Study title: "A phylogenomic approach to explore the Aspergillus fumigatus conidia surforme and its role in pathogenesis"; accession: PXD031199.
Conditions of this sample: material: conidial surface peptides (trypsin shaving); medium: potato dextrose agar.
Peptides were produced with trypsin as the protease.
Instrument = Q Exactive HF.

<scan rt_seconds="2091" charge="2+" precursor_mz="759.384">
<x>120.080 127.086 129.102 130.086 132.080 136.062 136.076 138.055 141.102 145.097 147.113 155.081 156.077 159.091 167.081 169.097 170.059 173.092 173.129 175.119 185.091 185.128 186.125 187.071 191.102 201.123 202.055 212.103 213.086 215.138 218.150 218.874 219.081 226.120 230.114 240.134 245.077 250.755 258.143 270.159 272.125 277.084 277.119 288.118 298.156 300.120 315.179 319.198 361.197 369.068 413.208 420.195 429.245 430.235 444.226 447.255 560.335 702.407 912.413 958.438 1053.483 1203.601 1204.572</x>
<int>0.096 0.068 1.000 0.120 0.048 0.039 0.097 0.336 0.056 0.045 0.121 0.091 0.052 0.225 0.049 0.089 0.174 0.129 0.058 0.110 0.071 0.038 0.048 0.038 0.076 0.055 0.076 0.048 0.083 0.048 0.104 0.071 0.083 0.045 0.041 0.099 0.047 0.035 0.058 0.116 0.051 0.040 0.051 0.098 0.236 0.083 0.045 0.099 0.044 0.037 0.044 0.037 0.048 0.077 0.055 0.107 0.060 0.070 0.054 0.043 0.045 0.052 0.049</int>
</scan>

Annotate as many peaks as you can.
* 147.113 = y1
* 218.150 = y2
* 319.198 = y3
* 447.255 = y4
* 560.335 = y5
* 702.407 = y7
* 1203.601 = y11
* 315.179 = b2
* 444.226 = b3
* 958.438 = b8
* 129.102 = y1-H2O
* 130.086 = y1-NH3
* 201.123 = y2-NH3
* 429.245 = y4-H2O
* 430.235 = y4-NH3
* 298.156 = b2-NH3
* 1053.483 = b9-H2O
* 159.091 = imm W

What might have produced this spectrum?
WKEDEQAAIQTAK (confidence 99%)

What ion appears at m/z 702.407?
m/z 702.407 represents y7, namely the last 7 residues (AAIQTAK), charge 1+.

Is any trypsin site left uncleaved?
1; cleavage was missed after K2.

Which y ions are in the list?
y1, y2, y3, y4, y5, y7 and y11.